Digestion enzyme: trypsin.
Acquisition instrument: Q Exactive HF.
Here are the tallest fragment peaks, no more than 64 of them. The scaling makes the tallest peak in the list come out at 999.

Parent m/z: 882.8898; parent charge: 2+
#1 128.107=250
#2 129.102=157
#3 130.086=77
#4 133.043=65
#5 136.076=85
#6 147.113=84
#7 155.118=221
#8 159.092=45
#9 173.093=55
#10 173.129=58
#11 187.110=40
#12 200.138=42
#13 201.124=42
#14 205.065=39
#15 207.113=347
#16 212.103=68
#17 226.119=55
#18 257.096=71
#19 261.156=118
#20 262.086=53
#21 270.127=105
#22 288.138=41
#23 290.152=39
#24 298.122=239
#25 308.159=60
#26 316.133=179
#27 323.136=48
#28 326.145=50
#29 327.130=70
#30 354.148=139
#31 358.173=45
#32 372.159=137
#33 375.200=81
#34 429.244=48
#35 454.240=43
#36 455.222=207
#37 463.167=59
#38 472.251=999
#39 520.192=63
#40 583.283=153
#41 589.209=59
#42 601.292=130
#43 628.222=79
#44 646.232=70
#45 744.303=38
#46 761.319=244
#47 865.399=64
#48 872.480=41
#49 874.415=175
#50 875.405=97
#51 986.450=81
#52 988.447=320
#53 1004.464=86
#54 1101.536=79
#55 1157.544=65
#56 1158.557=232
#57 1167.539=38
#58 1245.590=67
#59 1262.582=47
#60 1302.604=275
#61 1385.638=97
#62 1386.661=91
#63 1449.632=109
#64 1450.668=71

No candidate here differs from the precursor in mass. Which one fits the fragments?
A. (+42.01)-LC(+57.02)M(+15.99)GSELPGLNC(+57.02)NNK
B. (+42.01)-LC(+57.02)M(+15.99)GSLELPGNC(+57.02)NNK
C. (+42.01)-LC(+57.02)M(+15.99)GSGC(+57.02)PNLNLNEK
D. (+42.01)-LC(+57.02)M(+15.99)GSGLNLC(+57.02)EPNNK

Answer: D, (+42.01)-LC(+57.02)M(+15.99)GSGLNLC(+57.02)EPNNK. A count of matched b and y ions gives 10 for A, 10 for B, 9 for C and 17 for D.

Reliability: fairly high, 85%
Fragment matches:
128.107 a1
129.102 y1-H2O
130.086 y1-NH3
133.043 immonium C(cam)
147.113 y1
205.065 internal M(+15.99)G
212.103 internal PN
261.156 y2
288.138 a2
298.122 b2-H2O
316.133 b2
326.145 internal PNN
358.173 y3-NH3
375.200 y3
454.240 y4-H2O
455.222 y4-NH3
463.167 b3
472.251 y4
520.192 b4
583.283 y5-H2O
589.209 b5-H2O
601.292 y5
646.232 b6-H2O
744.303 y6-NH3
761.319 y6
874.415 y7
986.450 b9-H2O
988.447 y8
1004.464 b9
1101.536 y9
1158.557 y10
1245.590 y11
1302.604 y12
1449.632 y13